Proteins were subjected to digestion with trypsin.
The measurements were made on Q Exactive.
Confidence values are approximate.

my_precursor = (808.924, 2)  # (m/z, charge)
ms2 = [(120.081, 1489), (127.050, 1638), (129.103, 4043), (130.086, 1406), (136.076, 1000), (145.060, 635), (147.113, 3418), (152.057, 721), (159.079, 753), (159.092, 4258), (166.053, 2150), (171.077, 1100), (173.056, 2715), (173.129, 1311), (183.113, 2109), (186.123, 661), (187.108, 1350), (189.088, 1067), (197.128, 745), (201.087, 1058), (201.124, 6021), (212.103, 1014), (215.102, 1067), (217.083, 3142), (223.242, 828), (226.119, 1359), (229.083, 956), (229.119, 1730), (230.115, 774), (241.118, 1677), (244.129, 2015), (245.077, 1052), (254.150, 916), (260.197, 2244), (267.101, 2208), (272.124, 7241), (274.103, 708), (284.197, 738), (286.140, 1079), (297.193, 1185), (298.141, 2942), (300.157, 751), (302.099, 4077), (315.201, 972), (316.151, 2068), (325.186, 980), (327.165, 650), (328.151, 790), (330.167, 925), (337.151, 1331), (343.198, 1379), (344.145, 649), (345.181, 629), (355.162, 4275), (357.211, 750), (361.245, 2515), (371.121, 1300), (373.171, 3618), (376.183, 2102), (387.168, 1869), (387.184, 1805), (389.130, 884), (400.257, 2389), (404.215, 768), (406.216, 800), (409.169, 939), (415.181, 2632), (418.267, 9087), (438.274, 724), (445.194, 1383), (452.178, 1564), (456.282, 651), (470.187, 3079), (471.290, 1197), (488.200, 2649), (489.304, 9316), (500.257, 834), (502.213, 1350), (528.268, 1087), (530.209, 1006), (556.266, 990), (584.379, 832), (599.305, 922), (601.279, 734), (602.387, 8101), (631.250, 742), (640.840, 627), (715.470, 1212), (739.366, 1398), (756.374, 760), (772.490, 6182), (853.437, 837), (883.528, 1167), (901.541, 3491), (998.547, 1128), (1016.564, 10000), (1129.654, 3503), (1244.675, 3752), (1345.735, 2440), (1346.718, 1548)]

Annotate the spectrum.
mz,ion
129.103,y1-18
130.086,y1-17
145.060,a2
147.113,y1
173.056,b2
173.129,VT-28 internal
183.113,VT-18 internal
187.108,DV-28 internal
189.088,TD-28 internal
201.124,VT internal
212.103,AGT-18 internal
215.102,DV internal
217.083,TD internal
229.119,DI internal
230.115,AGT internal
244.129,a3
245.077,DE internal
260.197,y2
272.124,b3
284.197,GIL internal
298.141,DVT-18 internal
300.157,EGI internal
302.099,DEG internal
316.151,DVT internal
330.167,TDI internal
343.198,LAGT internal
344.145,DID internal
355.162,b4-18
361.245,y3
373.171,b4
400.257,y4-18
415.181,IDEG internal
418.267,y4
445.194,TDID internal
470.187,b5-18
471.290,y5-18
488.200,b5
489.304,y5
584.379,y6-18
601.279,b6
602.387,y6
715.470,y7
772.490,y8
883.528,y9-18
901.541,y9
998.547,y10-18
1016.564,y10
1129.654,y11
1244.675,y12

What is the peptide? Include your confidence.
GDVTDIDEGILAGTLK
Confidence in the match: confident, 99%

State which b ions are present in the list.
b2, b3, b4, b5 and b6.

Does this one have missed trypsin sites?
Missed cleavages: none.